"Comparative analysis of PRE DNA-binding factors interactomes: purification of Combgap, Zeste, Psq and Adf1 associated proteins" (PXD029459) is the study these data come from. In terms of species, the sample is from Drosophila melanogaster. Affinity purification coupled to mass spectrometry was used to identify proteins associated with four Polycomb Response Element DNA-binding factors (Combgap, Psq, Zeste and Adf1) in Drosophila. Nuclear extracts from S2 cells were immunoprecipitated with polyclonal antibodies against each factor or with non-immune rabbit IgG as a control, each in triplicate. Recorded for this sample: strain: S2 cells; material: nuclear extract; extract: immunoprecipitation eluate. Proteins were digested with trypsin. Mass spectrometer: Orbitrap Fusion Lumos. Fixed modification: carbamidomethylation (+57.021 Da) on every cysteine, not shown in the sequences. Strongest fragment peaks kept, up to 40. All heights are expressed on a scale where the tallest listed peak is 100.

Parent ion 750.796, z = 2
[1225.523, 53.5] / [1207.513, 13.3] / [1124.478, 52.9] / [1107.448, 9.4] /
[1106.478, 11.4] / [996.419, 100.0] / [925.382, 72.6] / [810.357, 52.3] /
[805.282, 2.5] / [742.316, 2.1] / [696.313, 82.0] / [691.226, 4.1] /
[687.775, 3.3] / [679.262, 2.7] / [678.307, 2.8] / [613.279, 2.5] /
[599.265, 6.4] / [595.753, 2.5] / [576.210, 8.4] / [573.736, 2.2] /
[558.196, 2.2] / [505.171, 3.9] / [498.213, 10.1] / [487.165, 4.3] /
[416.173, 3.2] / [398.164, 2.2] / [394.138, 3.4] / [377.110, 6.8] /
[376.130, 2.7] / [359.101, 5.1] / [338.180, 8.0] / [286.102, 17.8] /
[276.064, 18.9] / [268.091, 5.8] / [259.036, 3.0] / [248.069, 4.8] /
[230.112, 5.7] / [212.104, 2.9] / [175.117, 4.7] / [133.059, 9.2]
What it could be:
1) DCTQADNPTCYR	99%
Theoretical neutral mass: 1499.5769 Da
Explained intensity: 90%
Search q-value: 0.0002
Protein: CCHC-type zinc finger nucleic acid binding protein (CNBP, Q8T8R1)
Protein positions: 89-100
Labelled peaks: 996.419 = y8 | 696.313 = y5 | 925.382 = y7 | 1225.523 = y10 | 1124.478 = y9 | 810.357 = y6 | 276.064 = b2 | 1207.513 = y10-18 | 1106.478 = y9-18 | 498.213 = y3 | 1107.448 = y9-17 | 576.210 = b5 | 338.180 = y2 | 377.110 = b3 | 599.265 = y4 | 230.112 = internal-TQ | 359.101 = b3-18 | 248.069 = a2 | 175.117 = y1 | 487.165 = b4-18 | 691.226 = b6 | 505.171 = b4 | 212.104 = internal-NP | 678.307 = y5-18 | 805.282 = b7 | 558.196 = b5-18 | 398.164 = internal-ADNP